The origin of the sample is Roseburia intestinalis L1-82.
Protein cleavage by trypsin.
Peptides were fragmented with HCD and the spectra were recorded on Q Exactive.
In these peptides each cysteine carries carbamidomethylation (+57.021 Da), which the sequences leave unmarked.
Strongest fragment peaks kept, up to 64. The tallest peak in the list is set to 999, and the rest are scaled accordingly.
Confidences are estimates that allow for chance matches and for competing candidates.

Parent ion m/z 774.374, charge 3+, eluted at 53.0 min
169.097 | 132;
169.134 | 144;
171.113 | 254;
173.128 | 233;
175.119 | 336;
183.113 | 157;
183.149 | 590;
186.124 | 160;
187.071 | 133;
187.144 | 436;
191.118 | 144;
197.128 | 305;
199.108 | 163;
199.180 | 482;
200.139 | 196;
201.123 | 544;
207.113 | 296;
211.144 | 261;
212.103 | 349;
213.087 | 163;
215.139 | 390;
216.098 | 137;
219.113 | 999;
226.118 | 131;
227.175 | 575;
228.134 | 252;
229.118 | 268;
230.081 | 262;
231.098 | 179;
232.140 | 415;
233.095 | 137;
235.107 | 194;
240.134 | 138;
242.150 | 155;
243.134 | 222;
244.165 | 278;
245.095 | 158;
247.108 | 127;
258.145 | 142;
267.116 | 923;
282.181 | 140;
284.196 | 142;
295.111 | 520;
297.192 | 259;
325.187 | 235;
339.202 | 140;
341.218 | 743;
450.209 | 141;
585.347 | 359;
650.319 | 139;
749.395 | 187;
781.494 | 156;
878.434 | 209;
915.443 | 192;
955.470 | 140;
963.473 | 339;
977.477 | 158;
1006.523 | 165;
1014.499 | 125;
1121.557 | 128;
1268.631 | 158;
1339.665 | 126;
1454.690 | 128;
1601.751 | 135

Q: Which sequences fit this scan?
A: YMTPGGIFDAFDKEVTVW(diox)GR
Estimated confidence: 90%

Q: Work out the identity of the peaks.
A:
ion	m/z
y1 +R	175.119
y2 +G	232.140
y3 +W(diox)	450.209
y5 +TV	650.319
y6 +V	749.395
y7 +E	878.434
y8 +K	1006.523
y9 +D	1121.557
y10 +F	1268.631
y11 +A	1339.665
y12 +D	1454.690
y13 +F	1601.751
y17 2+	963.473
b2 +YM	295.111
a2	267.116
int PGG	212.103
int GGI	228.134
int PGGI	325.187